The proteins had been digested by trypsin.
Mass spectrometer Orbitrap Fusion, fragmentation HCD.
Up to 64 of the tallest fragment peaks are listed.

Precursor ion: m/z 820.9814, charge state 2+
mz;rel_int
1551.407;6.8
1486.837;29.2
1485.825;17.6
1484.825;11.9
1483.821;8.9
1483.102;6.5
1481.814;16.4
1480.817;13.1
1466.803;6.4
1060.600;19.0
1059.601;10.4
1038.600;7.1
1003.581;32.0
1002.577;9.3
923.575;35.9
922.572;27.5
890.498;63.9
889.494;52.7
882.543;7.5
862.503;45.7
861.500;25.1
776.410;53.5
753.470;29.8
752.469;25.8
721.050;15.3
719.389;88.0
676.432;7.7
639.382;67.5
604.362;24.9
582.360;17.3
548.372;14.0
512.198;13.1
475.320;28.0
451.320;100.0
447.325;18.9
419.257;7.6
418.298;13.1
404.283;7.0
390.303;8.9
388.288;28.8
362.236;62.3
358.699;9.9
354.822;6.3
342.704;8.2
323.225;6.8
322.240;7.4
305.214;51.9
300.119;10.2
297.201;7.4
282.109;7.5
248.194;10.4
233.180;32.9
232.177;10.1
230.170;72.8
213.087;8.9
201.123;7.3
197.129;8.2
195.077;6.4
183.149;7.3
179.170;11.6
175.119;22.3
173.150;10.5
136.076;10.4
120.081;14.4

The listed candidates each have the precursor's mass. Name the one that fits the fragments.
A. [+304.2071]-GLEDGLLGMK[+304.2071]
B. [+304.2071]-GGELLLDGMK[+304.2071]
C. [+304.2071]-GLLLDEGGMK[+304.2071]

(A)

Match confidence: 99%
Interpreted peaks:
305.214,tag ion
362.236,b1
447.325,a2
451.320,y1
475.320,b2
582.360,y2
604.362,b3
639.382,y3
719.389,b4
752.469,y4
776.410,b5
861.500,a6
889.494,b6
922.572,y6
1002.577,b7
1059.601,b8